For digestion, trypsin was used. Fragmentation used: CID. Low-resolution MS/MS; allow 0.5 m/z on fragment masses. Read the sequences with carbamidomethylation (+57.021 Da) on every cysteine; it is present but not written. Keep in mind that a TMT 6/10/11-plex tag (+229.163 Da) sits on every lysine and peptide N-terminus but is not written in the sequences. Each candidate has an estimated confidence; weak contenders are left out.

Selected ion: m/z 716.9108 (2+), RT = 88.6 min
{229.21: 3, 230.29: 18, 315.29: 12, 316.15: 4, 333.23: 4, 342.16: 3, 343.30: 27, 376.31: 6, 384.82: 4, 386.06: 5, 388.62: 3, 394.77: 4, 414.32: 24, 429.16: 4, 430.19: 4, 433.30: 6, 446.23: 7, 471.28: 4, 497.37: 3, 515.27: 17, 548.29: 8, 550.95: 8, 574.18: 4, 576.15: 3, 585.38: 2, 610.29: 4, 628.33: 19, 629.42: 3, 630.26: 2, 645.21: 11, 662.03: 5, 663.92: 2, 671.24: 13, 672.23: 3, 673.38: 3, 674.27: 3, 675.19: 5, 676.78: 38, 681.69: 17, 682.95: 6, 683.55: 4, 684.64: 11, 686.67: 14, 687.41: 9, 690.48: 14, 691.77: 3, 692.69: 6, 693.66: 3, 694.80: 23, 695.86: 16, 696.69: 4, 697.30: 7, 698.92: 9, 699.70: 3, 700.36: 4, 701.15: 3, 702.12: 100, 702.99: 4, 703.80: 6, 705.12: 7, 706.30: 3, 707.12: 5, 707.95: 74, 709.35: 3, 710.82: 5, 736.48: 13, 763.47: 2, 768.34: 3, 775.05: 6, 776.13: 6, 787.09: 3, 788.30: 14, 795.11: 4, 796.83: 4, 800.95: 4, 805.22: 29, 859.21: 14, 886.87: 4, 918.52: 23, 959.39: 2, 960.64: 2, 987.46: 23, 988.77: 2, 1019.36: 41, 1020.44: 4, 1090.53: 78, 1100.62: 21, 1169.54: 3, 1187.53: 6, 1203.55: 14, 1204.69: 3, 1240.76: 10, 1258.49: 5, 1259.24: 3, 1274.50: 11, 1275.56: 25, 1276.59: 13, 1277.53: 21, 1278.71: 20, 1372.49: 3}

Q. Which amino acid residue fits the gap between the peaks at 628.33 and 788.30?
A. The residue mass of cysteine (C) with carbamidomethylation is 160.03, which matches the gap of 159.97.

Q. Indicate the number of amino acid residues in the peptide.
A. The peptide has 11 residues.

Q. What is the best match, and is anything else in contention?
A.
- LATLCAQLSAR	99%

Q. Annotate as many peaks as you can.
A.
315.29 a1
333.23 y3
343.30 b1
414.32 b2
429.16 y4-NH3
446.23 y4
497.37 b3-H2O
515.27 b3
574.18 y5
610.29 b4-H2O
628.33 b4
629.42 b4 isotope
645.21 y6
707.95 prec-H2O 2+
788.30 b5
805.22 y7
859.21 b6
918.52 y8
987.46 b7
1019.36 y9
1020.44 y9 isotope
1090.53 y10
1100.62 b8
1169.54 b9-H2O
1187.53 b9
1240.76 b10-H2O
1258.49 b10

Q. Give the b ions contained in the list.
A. b1, b2, b3, b4, b5, b6, b7, b8, b9 and b10.